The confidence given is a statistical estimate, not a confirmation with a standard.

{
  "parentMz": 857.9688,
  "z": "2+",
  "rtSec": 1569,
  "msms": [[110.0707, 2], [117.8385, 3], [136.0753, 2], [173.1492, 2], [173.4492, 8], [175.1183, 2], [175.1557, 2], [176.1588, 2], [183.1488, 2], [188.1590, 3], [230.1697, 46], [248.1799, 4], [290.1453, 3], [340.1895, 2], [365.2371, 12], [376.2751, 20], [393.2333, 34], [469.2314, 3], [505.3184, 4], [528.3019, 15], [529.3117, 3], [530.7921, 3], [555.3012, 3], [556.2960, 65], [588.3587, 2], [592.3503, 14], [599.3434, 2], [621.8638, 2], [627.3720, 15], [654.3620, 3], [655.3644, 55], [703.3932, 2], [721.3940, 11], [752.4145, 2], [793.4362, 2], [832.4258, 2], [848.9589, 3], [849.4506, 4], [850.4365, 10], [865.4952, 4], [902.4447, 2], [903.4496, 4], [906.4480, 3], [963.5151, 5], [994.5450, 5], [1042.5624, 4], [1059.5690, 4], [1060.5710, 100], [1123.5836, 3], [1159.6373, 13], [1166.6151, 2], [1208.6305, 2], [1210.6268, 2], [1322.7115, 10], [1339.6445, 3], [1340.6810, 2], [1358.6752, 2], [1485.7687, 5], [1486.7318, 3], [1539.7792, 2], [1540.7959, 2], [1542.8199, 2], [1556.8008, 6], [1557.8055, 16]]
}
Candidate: [+229.1629]-YYVPLEESEK[+229.1629]
Estimated probability: 99%
Molecular formula: C74[13C]8H125N13[15N]2O24; Monoisotopic mass: 1713.9231 Da; Share of listed intensity explained: 81%; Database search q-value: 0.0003; Organism: Arabidopsis thaliana
Peak assignments: 136.0753: imm. Y | 230.1697: intact tag | 365.2371: a1 | 376.2751: y1 | 393.2333: b1 | 469.2314: int. PLEE | 505.3184: y2 | 528.3019: a2 | 530.7921: y7²⁺ | 556.2960: b2 | 592.3503: y3 | 627.3720: a3 | 655.3644: b3 | 721.3940: y4 | 752.4145: b4 | 832.4258: y5-H2O | 848.9589: prec-H2O²⁺ | 849.4506: prec-NH3²⁺ | 850.4365: y5 | 865.4952: b5 | 963.5151: y6 | 994.5450: b6 | 1042.5624: y7-H2O | 1060.5710: y7 | 1123.5836: b7 | 1159.6373: y8 | 1210.6268: b8 | 1322.7115: y9 | 1339.6445: b9

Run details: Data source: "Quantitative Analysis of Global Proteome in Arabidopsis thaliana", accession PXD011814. The origin of the sample is Arabidopsis thaliana. Liquid nitrogen grinding, urea lysis, TCA precipitation, trypsin digestion, TMT 6-plex labelling, high pH RP-HPLC into 18 fractions, nanoLC-MS/MS on Q Exactive with EASY-nLC 1000. Proteins were proteolysed with trypsin. Instrument: Q Exactive, HCD.